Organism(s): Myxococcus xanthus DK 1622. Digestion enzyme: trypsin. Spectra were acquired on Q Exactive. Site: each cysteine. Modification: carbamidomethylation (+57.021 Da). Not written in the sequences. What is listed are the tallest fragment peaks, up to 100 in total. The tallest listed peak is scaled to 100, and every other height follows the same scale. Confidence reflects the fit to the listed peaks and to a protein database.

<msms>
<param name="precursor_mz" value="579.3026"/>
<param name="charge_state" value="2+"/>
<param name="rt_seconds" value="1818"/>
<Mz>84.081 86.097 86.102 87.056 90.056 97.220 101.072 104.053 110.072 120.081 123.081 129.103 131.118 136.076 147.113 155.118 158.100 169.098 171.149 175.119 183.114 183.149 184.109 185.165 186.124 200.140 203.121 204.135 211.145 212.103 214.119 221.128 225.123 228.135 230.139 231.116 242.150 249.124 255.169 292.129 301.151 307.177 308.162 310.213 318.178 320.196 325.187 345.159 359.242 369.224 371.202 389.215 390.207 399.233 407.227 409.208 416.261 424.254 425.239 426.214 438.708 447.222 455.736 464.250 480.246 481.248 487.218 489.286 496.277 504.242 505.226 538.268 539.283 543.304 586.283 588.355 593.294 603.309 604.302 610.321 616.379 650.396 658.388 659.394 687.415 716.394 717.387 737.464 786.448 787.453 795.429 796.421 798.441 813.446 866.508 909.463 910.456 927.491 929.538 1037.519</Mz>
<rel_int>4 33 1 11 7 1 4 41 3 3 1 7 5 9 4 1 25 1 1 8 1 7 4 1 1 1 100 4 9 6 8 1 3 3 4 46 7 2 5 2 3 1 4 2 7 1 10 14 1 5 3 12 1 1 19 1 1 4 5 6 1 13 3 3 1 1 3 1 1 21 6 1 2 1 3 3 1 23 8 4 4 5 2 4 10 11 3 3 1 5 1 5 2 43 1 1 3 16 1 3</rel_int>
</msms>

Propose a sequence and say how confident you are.
MVNPLVDANGK 99%

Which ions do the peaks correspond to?
84.081: Imm-K-NH3
86.097: Imm-L/I
87.056: Imm-N
104.053: Imm-M
129.103: y1-H2O+
147.113: y1+
183.149: int PL-CO
184.109: int NP-CO
186.124: y2-H2O+
203.121: a2+
204.135: y2+
211.145: int PL
212.103: int NP
214.119: int VN
231.116: b2+
301.151: y3-NH3+
310.213: int PLV
318.178: y3+
325.187: int NPL
345.159: b3+
371.202: y4-H2O+
389.215: y4+
407.227: y8++
424.254: int VNPL
425.239: int PLVD
455.736: y9-NH3++
464.250: y9++
487.218: y5-NH3+
496.277: int PLVDA
504.242: y5+
538.268: b5-NH3+
586.283: y6-NH3+
603.309: y6+
610.321: int PLVDAN
716.394: y7+
795.429: y8-H2O+
796.421: y8-NH3+
813.446: y8+
910.456: y9-NH3+
927.491: y9+

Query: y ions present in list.
y1, y2, y3, y4, y5, y6, y7, y8 and y9.

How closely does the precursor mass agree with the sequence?
The error is -0.3 ppm relative to the theoretical m/z of 579.3028.

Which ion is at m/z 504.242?
That peak, m/z 504.242, is y5+: the last 5 residues (DANGK), charge 1+.

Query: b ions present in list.
b2 and b3.